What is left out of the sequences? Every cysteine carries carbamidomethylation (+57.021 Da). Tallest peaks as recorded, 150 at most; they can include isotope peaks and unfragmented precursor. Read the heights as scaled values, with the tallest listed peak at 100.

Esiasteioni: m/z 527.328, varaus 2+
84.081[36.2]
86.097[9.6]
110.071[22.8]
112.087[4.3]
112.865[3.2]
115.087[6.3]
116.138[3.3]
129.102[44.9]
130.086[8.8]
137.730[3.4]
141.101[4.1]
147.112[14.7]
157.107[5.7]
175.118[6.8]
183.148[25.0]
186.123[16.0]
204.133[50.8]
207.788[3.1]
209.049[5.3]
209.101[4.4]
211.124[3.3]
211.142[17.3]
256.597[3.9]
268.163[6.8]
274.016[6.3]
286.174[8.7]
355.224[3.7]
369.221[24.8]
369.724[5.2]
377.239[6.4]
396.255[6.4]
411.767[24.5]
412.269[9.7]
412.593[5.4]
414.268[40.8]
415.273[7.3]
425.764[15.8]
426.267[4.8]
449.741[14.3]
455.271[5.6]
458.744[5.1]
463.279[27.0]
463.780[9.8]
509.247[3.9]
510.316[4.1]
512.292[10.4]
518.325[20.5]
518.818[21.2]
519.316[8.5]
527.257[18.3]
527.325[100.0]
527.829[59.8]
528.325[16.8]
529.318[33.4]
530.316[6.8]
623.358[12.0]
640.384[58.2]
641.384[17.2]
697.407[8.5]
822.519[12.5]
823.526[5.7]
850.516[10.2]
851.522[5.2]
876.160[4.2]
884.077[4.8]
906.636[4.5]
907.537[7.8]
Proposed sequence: RAVAGGKPLGK
Posterior probability: 0.99
Elemental formula: C46H84N16O12; Explained intensity: 68%; Bonds covered: 6 of 10; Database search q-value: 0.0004; Organism: Nitrospira moscoviensis; Neutral mass: 1052.641 Da
Peak annotations: 84.081 [imm. K-NH3]; 86.097 [imm. L/I]; 112.087 [imm. R-NH3]; 129.102 [y1-H2O]; 130.086 [y1-NH3]; 147.112 [y1]; 183.148 [internal PL-CO]; 186.123 [y2-H2O]; 204.133 [y2]; 211.142 [internal PL]; 268.163 [internal PLG]; 369.221 [b8++]; 369.724 [b8++ isotope]; 396.255 [y4-H2O]; 414.268 [y4]; 415.273 [y4 isotope]; 425.764 [b9++]; 426.267 [b9++ isotope]; 455.271 [b5]; 512.292 [b6]; 518.325 [precursor-H2O++]; 518.818 [precursor-NH3++]; 519.316 [precursor-NH3++ isotope]; 527.325 [precursor++]; 527.829 [precursor++ isotope]; 623.358 [b7-NH3]; 640.384 [b7]; 641.384 [b7 isotope]; 850.516 [b9]; 851.522 [b9 isotope]; 907.537 [b10]

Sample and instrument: The material is from Nitrospira moscoviensis. Recorded for this sample: run type: fraction series; strain: M-1; genome: NZ_CP011801.1; material: cells; medium: NOB mineral salts medium with nitrite; setting: membrane bioreactor, steady state; extract: soluble protein fraction, high pH reversed-phase fractionated; fraction: high pH fraction 3. Protease: trypsin. Instrument: Q Exactive.